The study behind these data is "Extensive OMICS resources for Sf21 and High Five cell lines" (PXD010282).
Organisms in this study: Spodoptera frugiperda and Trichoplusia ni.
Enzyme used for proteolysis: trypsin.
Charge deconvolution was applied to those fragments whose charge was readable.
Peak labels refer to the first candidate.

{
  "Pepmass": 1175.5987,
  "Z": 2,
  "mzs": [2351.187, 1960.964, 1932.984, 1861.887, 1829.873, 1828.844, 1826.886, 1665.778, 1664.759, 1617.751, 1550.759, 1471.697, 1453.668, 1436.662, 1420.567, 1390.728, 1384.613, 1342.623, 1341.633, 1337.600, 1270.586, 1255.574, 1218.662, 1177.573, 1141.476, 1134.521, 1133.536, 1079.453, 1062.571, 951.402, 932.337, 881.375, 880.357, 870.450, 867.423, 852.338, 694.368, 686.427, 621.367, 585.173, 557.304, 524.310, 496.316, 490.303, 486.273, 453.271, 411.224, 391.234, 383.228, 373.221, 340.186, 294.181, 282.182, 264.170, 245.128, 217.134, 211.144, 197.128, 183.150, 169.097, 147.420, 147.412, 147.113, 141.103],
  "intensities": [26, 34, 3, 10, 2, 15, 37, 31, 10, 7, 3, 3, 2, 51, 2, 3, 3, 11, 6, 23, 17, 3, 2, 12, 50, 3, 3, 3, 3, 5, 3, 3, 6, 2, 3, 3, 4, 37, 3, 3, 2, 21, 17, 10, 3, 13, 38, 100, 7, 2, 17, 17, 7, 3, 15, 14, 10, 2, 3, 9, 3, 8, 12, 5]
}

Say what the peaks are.
| m/z | ion |
|---|---|
| 141.103 | a2 |
| 147.113 | y1 |
| 169.097 | b2 |
| 183.150 | int(PL-CO) |
| 197.128 | int(PV) |
| 211.144 | int(PL) |
| 217.134 | int(PF-CO) |
| 245.128 | int(PF) |
| 264.170 | b3-H2O |
| 282.182 | b3 |
| 294.181 | y2 |
| 340.186 | int(PLE) |
| 373.221 | y3-H2O |
| 383.228 | a4 |
| 391.234 | y3 |
| 411.224 | b4 |
| 453.271 | int(PLEL) |
| 486.273 | int(PIFQ) |
| 490.303 | y4 |
| 496.316 | a5 |
| 524.310 | b5 |
| 621.367 | b6 |
| 686.427 | y6 |
| 694.368 | int(PIFQAH) |
| 1133.536 | y10 |
| 1270.586 | y11 |
| 1341.633 | y12 |
| 1664.759 | b15 |
| 1826.886 | y16 |

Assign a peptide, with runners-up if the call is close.
APLELPIFQAHGDC[Carbamidomethyl]DPVVPFK, confident

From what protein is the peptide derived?
palmitoyl-protein hydrolase (LOC113495930, A0A7E5VR27, Trichoplusia ni), residues 152 to 172.

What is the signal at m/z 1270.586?
Ion: y11. m/z: 1270.586. Corresponds to the last 11 residues (HGDCDPVVPFK), charge 1+.

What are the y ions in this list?
y1, y2, y3, y4, y6, y10, y11, y12 and y16.

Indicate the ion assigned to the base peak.
For m/z 391.234, the assignment is y3: the last 3 residues (PFK), charge 1+.